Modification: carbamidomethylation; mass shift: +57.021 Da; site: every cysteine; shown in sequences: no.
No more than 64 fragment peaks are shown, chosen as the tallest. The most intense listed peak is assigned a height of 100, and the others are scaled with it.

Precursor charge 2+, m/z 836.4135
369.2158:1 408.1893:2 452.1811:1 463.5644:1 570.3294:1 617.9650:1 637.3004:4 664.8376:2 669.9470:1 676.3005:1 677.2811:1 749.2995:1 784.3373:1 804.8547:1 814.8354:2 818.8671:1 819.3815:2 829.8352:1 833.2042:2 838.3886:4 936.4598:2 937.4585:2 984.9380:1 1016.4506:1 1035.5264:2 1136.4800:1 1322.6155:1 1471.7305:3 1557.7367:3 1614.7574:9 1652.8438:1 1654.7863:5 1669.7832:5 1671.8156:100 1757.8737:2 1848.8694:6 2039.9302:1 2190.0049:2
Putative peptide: RENEFFIVTQTCK
ID confidence: 90%
Mods: only the fixed ones
Calculated monoisotopic mass: 1670.8086 Da
Intensity explained: 63%
Bond coverage: 4 of 12
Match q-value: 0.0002
Source protein: Kininogen-1 (Kng1, O08677)
Protein positions: 114-126
Species: Mus musculus
Ion assignments: y3 (408.1893) | y5 (637.3004) | b5 (676.3005) | b7 (936.4598) | b7 13C (937.4585) | b8 (1035.5264) | precursor (1671.8156)

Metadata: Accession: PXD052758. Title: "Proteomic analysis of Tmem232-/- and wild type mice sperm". Sample origin: Mus musculus. Sample details: material: sperm from caudal epididymis; time: 8 weeks old; multiplexed genotypes: Tmem232 knockout and wild type. Digestion enzyme: trypsin. The instrument in this experiment was timsTOF Pro. Where isotope peaks gave a fragment's charge, it was converted to its singly charged m/z.